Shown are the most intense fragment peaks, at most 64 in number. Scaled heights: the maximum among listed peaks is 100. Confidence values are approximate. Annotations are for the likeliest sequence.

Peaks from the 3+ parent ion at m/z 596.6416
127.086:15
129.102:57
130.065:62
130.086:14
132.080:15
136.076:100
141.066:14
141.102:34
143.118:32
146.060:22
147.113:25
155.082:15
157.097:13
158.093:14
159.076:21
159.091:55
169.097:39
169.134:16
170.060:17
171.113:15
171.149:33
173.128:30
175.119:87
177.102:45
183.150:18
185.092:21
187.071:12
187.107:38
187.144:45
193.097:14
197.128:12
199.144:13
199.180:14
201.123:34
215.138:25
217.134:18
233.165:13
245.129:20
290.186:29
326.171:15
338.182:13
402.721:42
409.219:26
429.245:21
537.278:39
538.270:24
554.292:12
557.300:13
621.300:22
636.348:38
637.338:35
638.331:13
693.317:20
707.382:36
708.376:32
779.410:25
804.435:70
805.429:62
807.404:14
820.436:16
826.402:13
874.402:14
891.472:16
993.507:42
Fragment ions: y1 175.119 | y7 804.435 | W immonium 159.091 | y7^2+ 402.721 | y4 537.278 | y5 636.348 | y6 707.382 | y3 409.219 | y8 891.472 | int. PID 326.171 | b15^2+ 807.404 | y1-17 158.093 | b7 826.402
Proposed sequence: K(cm)PIDWGAASPAVQSFR
Certainty: 0.65
Close rivals: none close
Precursor neutral mass: 1786.903 Da

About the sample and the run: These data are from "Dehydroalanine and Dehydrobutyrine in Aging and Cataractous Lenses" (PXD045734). organism=Homo sapiens. The sample: material: lens fiber cells; extract: urea-insoluble fraction; lens region: inner nucleus. Proteolysis was carried out with trypsin. Instrument and fragmentation method: Q Exactive, HCD.